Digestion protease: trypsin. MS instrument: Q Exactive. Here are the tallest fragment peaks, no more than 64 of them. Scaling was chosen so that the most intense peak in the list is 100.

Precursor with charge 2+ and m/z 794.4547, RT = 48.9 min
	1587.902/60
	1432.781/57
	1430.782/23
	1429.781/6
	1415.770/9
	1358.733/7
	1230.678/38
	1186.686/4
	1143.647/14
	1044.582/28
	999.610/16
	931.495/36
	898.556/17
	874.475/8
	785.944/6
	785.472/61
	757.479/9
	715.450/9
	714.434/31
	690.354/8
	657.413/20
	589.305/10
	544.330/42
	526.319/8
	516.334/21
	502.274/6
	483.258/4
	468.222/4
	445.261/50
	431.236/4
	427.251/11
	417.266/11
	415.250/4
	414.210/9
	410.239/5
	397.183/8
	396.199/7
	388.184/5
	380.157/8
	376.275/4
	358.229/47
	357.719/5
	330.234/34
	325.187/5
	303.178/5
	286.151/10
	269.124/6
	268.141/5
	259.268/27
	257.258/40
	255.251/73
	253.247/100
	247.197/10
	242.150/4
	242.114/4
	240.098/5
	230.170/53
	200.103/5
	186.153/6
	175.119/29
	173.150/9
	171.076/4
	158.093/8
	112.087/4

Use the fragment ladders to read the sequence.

Since the precursor at m/z 794.4547 has charge 2+, its neutral mass is 1586.895 Da.

y series from the C-terminal end, starting value H2O + H+ (19.018):
y1 175.119: +156.101 = R
y2 303.178: +128.059 = Q
y3 431.236: +128.058 = Q
y4 502.274: +71.038 = A
y5 589.305: +87.031 = S
y6 690.354: +101.049 = T
y8 874.475: +184.121 = a gap (could be A + L/I, in either order)
y9 931.495: +57.020 = G
y10 1044.582: +113.087 = L/I
y11 1143.647: +99.065 = V
y12 1230.678: +87.031 = S
From the last y ion to the whole peptide (MH+): 357.22 = Q with the terminal +229.16

b series from the N-terminal end, starting value H+ (1.007):
b1 358.229: +357.222 = Q with the terminal +229.16
b2 445.261: +87.032 = S
b3 544.330: +99.069 = V
b4 657.413: +113.083 = L/I
b5 714.434: +57.021 = G
b6 785.472: +71.038 = A
b7 898.556: +113.084 = L/I
b8 999.610: +101.054 = T

So the match is [TMT6plex]-QSVLGAITSAQQR, and its mass works out to 1586.894 Da. The mass differences alone cannot distinguish L from I.

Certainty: near certain, 99%
Assigned peaks: y(1) (175.119), y(2) (303.178), y(3) (431.236), y(4) (502.274), y(5) (589.305), y(6) (690.354), y(8) (874.475), y(9) (931.495), y(10) (1044.582), y(11) (1143.647), y(12) (1230.678), b(1) (358.229), b(2) (445.261), b(3) (544.330), b(4) (657.413), b(5) (714.434), b(6) (785.472), b(7) (898.556), b(8) (999.610), y(1)-NH3 (158.093), y(2)-NH3 (286.151), y(3)-NH3 (414.210), b(2)-H2O (427.251), b(3)-H2O (526.319), a(1) (330.234), a(2) (417.266), a(3) (516.334), a(6) (757.479), prec-NH3^2 (785.944), prec (1587.902), int. AQ (200.103), int. LGA (242.150), int. TSAQ (388.184), imm. R-NH3 (112.087), intact tag (230.170)